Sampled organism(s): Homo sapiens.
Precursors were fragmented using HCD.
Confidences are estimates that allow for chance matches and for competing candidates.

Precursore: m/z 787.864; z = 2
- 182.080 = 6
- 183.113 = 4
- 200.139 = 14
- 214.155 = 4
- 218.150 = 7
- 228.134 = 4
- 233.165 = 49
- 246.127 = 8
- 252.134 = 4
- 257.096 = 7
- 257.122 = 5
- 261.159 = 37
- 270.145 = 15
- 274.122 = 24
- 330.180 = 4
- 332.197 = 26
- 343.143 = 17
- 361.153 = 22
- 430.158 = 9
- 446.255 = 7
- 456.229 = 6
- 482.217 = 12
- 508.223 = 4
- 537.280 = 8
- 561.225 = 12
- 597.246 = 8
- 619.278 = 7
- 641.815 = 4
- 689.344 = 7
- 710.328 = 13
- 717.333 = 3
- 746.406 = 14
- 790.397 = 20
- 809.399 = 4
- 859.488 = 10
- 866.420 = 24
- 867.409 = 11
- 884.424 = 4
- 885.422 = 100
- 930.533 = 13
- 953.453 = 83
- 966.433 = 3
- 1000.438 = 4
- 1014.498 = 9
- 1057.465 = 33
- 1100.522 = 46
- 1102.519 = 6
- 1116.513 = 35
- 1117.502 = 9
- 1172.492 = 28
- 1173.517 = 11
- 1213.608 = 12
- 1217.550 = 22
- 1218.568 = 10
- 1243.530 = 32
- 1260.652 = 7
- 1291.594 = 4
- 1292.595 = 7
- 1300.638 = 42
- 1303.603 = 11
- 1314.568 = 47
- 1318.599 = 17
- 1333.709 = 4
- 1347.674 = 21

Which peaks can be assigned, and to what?
561.225 -> y5; 717.333 -> y6 +R; 885.422 -> y8 +PA; 1000.438 -> y9 +D; 1057.465 -> y10 +G; 1172.492 -> y11 +D; 1243.530 -> y12 +A; 1314.568 -> y13 +A; 261.159 -> b2 +FL; 332.197 -> b3 +A; 1014.498 -> b10; 274.122 -> y2-H2O; 867.409 -> y8-H2O; 233.165 -> a2; 537.280 -> PARPD internal

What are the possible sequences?
1. FLAADGDPARPDGSW (confidence 0.99)

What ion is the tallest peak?
m/z 885.422 is identified as y8, representing the last 8 residues (PARPDGSW), charge 1+.

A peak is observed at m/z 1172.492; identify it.
mz=1172.492; ion=y11; description=the last 11 residues (DGDPARPDGSW), charge 1+